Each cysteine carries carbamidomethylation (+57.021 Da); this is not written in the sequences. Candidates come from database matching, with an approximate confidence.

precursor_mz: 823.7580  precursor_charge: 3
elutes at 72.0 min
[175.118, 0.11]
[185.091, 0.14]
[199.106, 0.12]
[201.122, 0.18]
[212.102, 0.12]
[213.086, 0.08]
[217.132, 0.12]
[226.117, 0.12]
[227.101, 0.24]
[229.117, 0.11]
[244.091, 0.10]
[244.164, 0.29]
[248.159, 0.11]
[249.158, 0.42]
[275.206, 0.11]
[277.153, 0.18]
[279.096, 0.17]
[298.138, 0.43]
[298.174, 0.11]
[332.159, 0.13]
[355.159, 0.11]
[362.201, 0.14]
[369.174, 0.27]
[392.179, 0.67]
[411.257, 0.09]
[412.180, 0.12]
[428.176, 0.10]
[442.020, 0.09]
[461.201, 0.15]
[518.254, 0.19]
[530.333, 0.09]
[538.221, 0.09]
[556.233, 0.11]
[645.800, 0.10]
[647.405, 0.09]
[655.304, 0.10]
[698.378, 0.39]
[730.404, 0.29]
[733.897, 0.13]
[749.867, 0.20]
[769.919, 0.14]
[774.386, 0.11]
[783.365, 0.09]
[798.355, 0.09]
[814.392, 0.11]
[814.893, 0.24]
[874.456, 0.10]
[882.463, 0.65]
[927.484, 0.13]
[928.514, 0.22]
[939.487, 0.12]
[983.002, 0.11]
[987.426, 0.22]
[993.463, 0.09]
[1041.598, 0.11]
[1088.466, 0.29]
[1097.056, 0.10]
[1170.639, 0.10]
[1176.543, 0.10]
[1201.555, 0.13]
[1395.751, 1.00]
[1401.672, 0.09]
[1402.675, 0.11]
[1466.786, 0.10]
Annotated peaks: 275.206 is y2 +KK, 647.405 is y6, 928.514 is y9 +SGH, 1041.598 is y10 +I, 1170.639 is y11 +E, 1395.751 is y13 +PQ, 698.378 is y13^2, 1466.786 is y14 +A, 733.897 is y14^2, 882.463 is y17^2 +PEA, 939.487 is y18^2 +N, 983.002 is y19^2 +S, 1097.056 is y21^2 +DL, 277.153 is b2 +IY, 392.179 is b3 +D, 249.158 is a2, 298.138 is internal-PEA, 355.159 is internal-PQE, 369.174 is internal-PEAA, 412.180 is internal-NPEA, 428.176 is internal-SNPE
Best match: IYDLSNPEAAPQEISGHTSAIKK, 99%
Formula: C108H173N29O37 | Calculated mass: 2468.2547 Da | Intensity explained: 48% | From protein: Serine-threonine kinase receptor-associated protein (STRAP, A0A671V5K3) | Precursor neutral mass: 2468.252 Da
Likely interfering peptide: FPSLLTHNENMNTK (2+), giving 248.159 is y2, 332.159 is b3, 362.201 is y3, 987.426 is y8, 1088.466 is y9, 1201.555 is y10, 1401.672 is y12

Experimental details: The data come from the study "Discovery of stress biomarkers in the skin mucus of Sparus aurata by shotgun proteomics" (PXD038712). The sample originates from Sparus aurata. Sample details: material: skin mucus; treatment: hypoxia. Digested with trypsin. The instrument in this experiment was Q Exactive.